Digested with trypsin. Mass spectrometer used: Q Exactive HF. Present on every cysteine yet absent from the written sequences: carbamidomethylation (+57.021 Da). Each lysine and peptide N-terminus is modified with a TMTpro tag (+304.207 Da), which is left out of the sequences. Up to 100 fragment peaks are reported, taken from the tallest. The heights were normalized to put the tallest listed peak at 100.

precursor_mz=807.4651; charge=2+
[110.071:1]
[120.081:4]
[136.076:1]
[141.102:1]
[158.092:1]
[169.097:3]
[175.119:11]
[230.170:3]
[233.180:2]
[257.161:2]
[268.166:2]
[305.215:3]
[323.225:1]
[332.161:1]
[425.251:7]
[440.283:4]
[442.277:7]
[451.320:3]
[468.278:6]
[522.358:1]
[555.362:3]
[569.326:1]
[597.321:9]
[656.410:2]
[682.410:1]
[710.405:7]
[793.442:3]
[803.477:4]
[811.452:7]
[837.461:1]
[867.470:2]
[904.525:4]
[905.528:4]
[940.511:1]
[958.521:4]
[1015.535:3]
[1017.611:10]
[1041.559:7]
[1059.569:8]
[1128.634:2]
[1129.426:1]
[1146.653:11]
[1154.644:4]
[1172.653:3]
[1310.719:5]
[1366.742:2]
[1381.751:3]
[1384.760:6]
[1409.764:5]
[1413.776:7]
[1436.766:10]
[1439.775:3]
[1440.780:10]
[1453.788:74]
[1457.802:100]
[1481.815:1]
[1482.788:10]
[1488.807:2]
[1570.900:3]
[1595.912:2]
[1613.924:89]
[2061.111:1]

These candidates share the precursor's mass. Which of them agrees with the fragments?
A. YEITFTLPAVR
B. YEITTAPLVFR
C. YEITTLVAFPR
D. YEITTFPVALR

Answer: A (YEITFTLPAVR). Matched b and y ions: 15 for A, 9 for B, 9 for C and 11 for D.

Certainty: very high
Assignments: 120.081 imm F, 136.076 imm Y, 158.092 y1-17, 175.119 y1, 257.161 y2-17, 268.166 int. PAV, 305.215 tag ion, 425.251 y4-17, 440.283 a1, 442.277 y4, 468.278 b1, 555.362 y5, 569.326 a2, 597.321 b2, 656.410 y6, 682.410 a3, 710.405 b3, 793.442 b4-18, 803.477 y7, 811.452 b4, 904.525 y8, 940.511 b5-18, 958.521 b5, 1017.611 y9, 1041.559 b6-18, 1059.569 b6, 1128.634 y10-18, 1146.653 y10, 1154.644 b7-18, 1172.653 b7, 1613.924 precursor